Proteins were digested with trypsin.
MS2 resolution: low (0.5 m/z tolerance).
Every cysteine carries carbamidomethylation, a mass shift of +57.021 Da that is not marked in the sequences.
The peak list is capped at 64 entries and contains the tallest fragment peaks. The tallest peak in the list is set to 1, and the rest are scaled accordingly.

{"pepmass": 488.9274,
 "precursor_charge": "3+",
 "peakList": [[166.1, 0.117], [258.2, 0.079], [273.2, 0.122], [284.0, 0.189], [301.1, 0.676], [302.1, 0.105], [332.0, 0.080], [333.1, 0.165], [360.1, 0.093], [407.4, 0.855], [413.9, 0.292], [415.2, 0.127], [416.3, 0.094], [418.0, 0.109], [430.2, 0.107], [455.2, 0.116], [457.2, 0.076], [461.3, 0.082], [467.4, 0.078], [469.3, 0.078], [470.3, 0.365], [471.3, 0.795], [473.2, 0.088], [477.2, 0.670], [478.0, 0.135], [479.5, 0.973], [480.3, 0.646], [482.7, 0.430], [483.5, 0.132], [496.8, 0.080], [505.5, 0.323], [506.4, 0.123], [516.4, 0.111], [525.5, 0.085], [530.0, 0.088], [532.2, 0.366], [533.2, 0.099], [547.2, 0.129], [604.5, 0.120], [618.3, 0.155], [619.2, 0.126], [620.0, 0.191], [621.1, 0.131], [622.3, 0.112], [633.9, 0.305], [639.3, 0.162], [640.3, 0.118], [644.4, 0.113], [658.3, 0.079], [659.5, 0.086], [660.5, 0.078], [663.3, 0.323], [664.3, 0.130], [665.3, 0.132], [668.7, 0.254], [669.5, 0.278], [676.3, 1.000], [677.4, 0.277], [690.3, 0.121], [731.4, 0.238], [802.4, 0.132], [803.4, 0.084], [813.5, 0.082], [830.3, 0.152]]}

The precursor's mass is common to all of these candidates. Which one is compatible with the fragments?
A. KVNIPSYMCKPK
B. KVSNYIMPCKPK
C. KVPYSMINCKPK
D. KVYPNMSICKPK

KVNIPSYMCKPK (A). Series b and y, matched ions: 14 for A, 6 for B, 6 for C and 7 for D.

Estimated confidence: near certain
Explained peaks: 532.2 = y4, 505.5 = y8++, 663.3 = y5, 413.9 = y6++, 668.7 = y11++, 639.3 = b6, 802.4 = b7, 664.3 = y5 M+1, 547.2 = b9++, 455.2 = b4, 533.2 = y4 M+1, 803.4 = b7 M+1, 467.4 = b8++, 457.2 = y7++